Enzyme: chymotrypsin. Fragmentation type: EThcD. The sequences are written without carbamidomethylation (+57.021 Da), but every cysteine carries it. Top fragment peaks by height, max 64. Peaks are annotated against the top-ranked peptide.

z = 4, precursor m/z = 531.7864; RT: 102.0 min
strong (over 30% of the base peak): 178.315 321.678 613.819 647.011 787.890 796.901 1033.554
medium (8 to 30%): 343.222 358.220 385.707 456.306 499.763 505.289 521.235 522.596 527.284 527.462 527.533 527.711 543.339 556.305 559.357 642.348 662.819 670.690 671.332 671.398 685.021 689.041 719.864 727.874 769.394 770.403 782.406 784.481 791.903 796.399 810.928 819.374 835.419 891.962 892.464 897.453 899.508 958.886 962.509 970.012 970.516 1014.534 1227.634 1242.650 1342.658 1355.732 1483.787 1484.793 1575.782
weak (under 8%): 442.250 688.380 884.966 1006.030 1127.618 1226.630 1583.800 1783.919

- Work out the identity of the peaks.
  {"559.36": "y5", "892.46": "y15^2", "970.52": "y16^2", "343.22": "z3", "456.31": "z4", "543.34": "z5", "671.40": "z6", "784.48": "z7", "899.51": "z8", "1014.53": "z9", "1127.62": "z10", "1242.65": "z11", "1355.73": "z12", "1483.79": "z13", "810.93": "z14^2", "962.51": "z16^2", "662.82": "b11^2", "522.60": "b13^3", "358.22": "c3", "505.29": "c4", "642.35": "c5", "321.68": "c5^2", "770.40": "c6", "385.71": "c6^2", "442.25": "c7^2", "499.76": "c8^2", "556.31": "c9^2", "1226.63": "c10", "613.82": "c10^2", "671.33": "c11^2", "727.87": "c12^2", "791.90": "c13^2", "835.42": "c14^2", "891.96": "c15^2", "970.01": "c16^2", "647.01": "c16^3", "670.69": "c17^3", "1484.79": "z13+H", "769.39": "c6-H", "527.28": "prec-H2O^4", "527.53": "prec-NH3^4", "1227.63": "c10+i"}

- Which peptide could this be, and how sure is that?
  SPRFHQLDIDDLQSIRAL
Conf.: 0.98

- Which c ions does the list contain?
  c3, c4, c5, c6, c7, c8, c9, c10, c11, c12, c13, c14, c15, c16 and c17.

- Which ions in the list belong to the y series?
  y5, y15 and y16.